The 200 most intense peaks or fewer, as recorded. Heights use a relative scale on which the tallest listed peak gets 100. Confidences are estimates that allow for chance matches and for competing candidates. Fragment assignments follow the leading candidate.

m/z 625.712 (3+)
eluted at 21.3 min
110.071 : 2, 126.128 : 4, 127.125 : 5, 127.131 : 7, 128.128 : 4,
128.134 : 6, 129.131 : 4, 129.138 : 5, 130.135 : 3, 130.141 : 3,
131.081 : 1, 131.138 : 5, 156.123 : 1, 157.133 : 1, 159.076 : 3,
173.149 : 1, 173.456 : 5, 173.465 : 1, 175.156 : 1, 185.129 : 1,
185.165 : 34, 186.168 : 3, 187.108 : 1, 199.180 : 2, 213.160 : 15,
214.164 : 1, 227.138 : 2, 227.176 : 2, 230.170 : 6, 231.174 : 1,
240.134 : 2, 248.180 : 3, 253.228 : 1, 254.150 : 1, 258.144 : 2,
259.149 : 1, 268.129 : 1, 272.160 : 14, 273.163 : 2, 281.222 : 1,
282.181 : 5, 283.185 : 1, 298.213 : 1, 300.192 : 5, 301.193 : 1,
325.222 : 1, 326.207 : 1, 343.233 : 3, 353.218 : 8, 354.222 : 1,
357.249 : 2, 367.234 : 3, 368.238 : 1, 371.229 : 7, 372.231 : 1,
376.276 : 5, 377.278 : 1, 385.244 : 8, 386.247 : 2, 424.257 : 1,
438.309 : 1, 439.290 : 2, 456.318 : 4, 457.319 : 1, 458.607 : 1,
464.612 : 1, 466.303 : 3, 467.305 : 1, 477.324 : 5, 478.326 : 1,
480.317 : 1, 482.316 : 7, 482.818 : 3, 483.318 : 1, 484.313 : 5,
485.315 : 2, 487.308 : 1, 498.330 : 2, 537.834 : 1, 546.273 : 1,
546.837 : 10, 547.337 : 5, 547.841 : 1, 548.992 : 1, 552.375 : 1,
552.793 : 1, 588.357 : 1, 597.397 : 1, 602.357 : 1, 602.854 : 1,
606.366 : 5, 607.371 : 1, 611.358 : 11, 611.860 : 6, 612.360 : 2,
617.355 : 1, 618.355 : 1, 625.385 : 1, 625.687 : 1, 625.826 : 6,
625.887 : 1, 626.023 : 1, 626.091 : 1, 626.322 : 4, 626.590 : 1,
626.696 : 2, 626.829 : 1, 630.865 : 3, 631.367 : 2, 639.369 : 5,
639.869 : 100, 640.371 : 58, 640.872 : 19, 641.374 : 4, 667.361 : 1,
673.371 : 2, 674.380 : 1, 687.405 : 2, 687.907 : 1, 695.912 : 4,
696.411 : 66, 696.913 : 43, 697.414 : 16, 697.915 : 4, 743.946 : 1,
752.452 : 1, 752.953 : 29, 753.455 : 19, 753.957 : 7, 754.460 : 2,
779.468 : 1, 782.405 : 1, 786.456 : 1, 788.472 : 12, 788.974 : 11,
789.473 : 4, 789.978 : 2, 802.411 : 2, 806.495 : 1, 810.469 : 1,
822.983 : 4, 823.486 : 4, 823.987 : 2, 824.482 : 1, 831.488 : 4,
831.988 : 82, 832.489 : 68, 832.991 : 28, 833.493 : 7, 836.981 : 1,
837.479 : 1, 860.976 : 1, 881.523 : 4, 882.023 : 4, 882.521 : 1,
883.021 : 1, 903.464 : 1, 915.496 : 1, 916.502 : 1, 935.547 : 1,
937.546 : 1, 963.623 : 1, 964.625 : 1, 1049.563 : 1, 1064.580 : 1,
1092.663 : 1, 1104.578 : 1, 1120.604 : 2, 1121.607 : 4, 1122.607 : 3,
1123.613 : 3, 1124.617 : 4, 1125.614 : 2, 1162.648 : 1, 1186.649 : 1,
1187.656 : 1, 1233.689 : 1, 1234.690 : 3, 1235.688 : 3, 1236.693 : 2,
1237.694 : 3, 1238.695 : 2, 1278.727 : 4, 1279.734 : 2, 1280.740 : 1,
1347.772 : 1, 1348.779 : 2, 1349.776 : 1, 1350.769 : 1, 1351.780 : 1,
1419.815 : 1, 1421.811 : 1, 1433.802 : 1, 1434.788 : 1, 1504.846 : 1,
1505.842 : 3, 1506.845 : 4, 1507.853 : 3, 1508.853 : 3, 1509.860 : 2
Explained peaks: 639.869 y7^2+; 831.988 y11^2+; 832.489 y11^2+ iso1; 696.411 y8^2+; 640.371 y7^2+ iso1; 696.913 y8^2+ iso1; 185.165 a2; 752.953 y9^2+; 832.991 y11^2+ iso2; 753.455 y9^2+ iso1; 640.872 y7^2+ iso2; 697.414 y8^2+ iso2; 213.160 b2; 272.160 int SAL; 788.472 y10^2+; 611.358 y6^2+; 788.974 y10^2+ iso1; 546.837 y5^2+; 353.218 b4-H2O; 385.244 int SALI; 127.131 tag reporter; 482.316 y4^2+; 833.493 y11^2+ iso3; 753.957 y9^2+ iso2; 371.229 b4; 230.170 intact tag; 611.860 y6^2+ iso1; 128.134 tag reporter; 282.181 b3-H2O; 127.125 tag reporter; 477.324 y2; 376.276 y1; 484.313 b5; 606.366 y3; 129.138 tag reporter; 547.337 y5^2+ iso1; 131.138 tag reporter; 300.192 b3; 129.131 tag reporter; 126.128 tag reporter; 881.523 y12^2+; 882.023 y12^2+ iso1; 822.983 y11-H2O^2+; 789.473 y10^2+ iso2; 823.486 y11-H2O^2+ iso1; 128.128 tag reporter; 697.915 y8^2+ iso3; 641.374 y7^2+ iso3; 456.318 a5; 1278.727 y7; 186.168 a2 iso1; 130.141 tag reporter; 482.818 y4^2+ iso1; 466.303 b5-H2O; 630.865 y7-H2O^2+; 130.135 tag reporter; 343.233 a4; 159.076 int SA; 240.134 int VSA-H2O; 754.460 y9^2+ iso3; 199.180 int LI-CO; 631.367 y7-H2O^2+ iso1; 258.144 int VSA; 1279.734 y7 iso1; 227.176 int LI; 612.360 y6^2+ iso2; 673.371 int GEEK(tmt); 687.405 y8-H2O^2+; 386.247 int SALI iso1; 789.978 y10^2+ iso3; 273.163 int SAL iso1; 485.315 b5 iso1; 823.987 y11-H2O^2+ iso2; 602.357 y6-H2O^2+; 354.222 b4-H2O iso1; 214.164 b2 iso1; 372.231 b4 iso1; 254.150 int SAL-H2O; 882.521 y12^2+ iso2; 187.108 int VS; 185.129 int AL; 963.623 y4; 131.081 int SA-CO; 478.326 y2 iso1; 1280.740 y7 iso2; 537.834 y5-H2O^2+; 674.380 int GEEK(tmt) iso1; 602.854 y6-H2O^2+ iso1; 607.371 y3 iso1; 597.397 b6; 547.841 y5^2+ iso2; 883.021 y12^2+ iso3; 687.907 y8-H2O^2+ iso1; 824.482 y11-H2O^2+ iso3; 283.185 b3-H2O iso1; 457.319 a5 iso1; 743.946 y9-H2O^2+; 1092.663 y5; 298.213 int ALI; 377.278 y1 iso1; 779.468 y10-H2O^2+; 231.174 intact tag iso1; 467.305 b5-H2O iso1; 157.133 int AL-CO; 588.357 y3-H2O; 301.193 b3 iso1; 259.149 int VSA iso1; 964.625 y4 iso1; 483.318 y4^2+ iso2; 487.308 int EK(tmt)
ID: LVSALIGEEK(tmt)ETK(tmt)
P(correct): 99%
Other possibilities: none
Backbone bonds with an ion: 12 of 12
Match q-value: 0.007
From protein: A-kinase anchor protein 4 (AKAP4, Q5JQC9)
Precursor neutral mass: 1874.114 Da
Order taken from the database: none

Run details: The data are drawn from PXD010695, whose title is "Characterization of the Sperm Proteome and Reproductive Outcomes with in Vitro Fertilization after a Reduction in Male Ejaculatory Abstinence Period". Biological source: Homo sapiens. Conditions of this sample: material: sperm from semen; clinical group: normal. The sample was digested using trypsin. Instrument: Orbitrap Fusion, HCD.